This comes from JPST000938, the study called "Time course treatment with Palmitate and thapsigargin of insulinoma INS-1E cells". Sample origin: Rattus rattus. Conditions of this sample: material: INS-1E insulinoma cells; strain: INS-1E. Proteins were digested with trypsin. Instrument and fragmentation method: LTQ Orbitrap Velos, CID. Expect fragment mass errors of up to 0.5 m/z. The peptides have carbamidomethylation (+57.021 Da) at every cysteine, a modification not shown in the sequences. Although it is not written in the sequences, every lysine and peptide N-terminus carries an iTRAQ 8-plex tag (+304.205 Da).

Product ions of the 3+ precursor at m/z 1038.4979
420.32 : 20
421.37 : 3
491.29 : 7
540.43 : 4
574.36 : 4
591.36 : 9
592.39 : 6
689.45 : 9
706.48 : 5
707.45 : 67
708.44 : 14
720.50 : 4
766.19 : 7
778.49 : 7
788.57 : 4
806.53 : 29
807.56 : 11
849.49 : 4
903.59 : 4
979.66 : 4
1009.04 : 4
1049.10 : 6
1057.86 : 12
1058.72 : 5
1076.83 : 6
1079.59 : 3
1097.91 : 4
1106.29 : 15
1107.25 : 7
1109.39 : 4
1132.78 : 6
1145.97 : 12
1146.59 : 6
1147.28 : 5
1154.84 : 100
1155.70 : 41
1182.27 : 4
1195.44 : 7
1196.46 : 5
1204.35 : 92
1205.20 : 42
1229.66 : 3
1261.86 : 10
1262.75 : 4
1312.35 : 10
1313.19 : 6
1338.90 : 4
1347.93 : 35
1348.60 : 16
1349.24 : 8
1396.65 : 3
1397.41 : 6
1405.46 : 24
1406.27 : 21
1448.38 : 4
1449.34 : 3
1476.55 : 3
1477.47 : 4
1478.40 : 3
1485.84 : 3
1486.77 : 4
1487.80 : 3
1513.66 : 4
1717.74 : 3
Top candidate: DATDVPPPPCQTPAGPETEEEPYRR
Match confidence: 99%
Other contenders: none found
Molecular formula: C126[13C]7H205N36[15N]O47S
Calculated mass: 3112.4714 Da
Error: +0.1 ppm
Order not shown by the fragments: P8-T12, P13-E19, P22-R25
Peak identities:
420.32 : 20 (b1)
421.37 : 3 (b1 isotope)
491.29 : 7 (b2)
540.43 : 4 (unknown)
574.36 : 4 (unknown)
591.36 : 9 (y4)
592.39 : 6 (unknown)
689.45 : 9 (b4-H2O)
706.48 : 5 (unknown)
707.45 : 67 (b4)
708.44 : 14 (b4 isotope)
720.50 : 4 (y5)
766.19 : 7 (y13²⁺)
778.49 : 7 (a5)
788.57 : 4 (b5-H2O)
806.53 : 29 (b5)
807.56 : 11 (b5 isotope)
849.49 : 4 (y6)
903.59 : 4 (b6)
979.66 : 4 (unknown)
1009.04 : 4 (unknown)
1049.10 : 6 (unknown)
1057.86 : 12 (y18²⁺)
1058.72 : 5 (unknown)
1076.83 : 6 (unknown)
1079.59 : 3 (unknown)
1097.91 : 4 (unknown)
1106.29 : 15 (y19²⁺)
1107.25 : 7 (unknown)
1109.39 : 4 (unknown)
1132.78 : 6 (unknown)
1145.97 : 12 (y20-H2O²⁺ or y20-NH3²⁺)
1146.59 : 6 (unknown)
1147.28 : 5 (unknown)
1154.84 : 100 (y20²⁺)
1155.70 : 41 (unknown)
1182.27 : 4 (unknown)
1195.44 : 7 (unknown)
1196.46 : 5 (unknown)
1204.35 : 92 (y21²⁺)
1205.20 : 42 (unknown)
1229.66 : 3 (unknown)
1261.86 : 10 (y22²⁺)
1262.75 : 4 (unknown)
1312.35 : 10 (y23²⁺)
1313.19 : 6 (unknown)
1338.90 : 4 (unknown)
1347.93 : 35 (y24²⁺)
1348.60 : 16 (unknown)
1349.24 : 8 (unknown)
1396.65 : 3 (unknown)
1397.41 : 6 (unknown)
1405.46 : 24 (unknown)
1406.27 : 21 (unknown)
1448.38 : 4 (unknown)
1449.34 : 3 (unknown)
1476.55 : 3 (unknown)
1477.47 : 4 (unknown)
1478.40 : 3 (unknown)
1485.84 : 3 (unknown)
1486.77 : 4 (unknown)
1487.80 : 3 (unknown)
1513.66 : 4 (unknown)
1717.74 : 3 (unknown)